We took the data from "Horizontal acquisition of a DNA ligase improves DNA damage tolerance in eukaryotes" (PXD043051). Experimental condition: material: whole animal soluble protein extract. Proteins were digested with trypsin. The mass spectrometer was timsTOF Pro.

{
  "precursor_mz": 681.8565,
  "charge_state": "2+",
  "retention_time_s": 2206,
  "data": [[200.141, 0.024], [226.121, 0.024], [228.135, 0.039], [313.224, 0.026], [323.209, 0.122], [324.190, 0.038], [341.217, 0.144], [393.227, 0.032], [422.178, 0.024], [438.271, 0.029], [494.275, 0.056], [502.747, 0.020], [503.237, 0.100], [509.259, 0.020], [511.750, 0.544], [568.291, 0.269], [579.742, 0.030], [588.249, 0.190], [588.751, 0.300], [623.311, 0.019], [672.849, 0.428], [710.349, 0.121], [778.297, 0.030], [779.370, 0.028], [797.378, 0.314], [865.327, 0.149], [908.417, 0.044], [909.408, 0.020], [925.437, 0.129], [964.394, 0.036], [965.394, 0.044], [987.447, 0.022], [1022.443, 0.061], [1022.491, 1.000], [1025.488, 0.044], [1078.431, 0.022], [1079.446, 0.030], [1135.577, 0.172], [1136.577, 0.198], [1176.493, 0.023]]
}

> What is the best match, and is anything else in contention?
QVLPQSSETAFR
Est. probability: 0.99

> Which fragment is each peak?
| m/z | ion |
|---|---|
| 200.141 | a2 |
| 226.121 | int PQ |
| 228.135 | b2 |
| 313.224 | a3 |
| 323.209 | b3-H2O |
| 324.190 | b3-NH3 |
| 341.217 | b3 |
| 393.227 | y3 |
| 438.271 | b4 |
| 494.275 | y4 |
| 502.747 | y9-H2O(2+) |
| 503.237 | y9-NH3(2+) |
| 511.750 | y9(2+) |
| 568.291 | y10(2+) |
| 623.311 | y5 |
| 672.849 | precursor-H2O(2+) |
| 710.349 | y6 |
| 779.370 | y7-H2O |
| 797.378 | y7 |
| 908.417 | y8-NH3 |
| 925.437 | y8 |
| 1022.491 | y9 |
| 1135.577 | y10 |
| 1136.577 | y10 13C |

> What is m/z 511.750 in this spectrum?
m/z 511.750 is identified as y9(2+), representing the last 9 residues (PQSSETAFR), charge 2+.

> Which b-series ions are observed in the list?
b2, b3 and b4.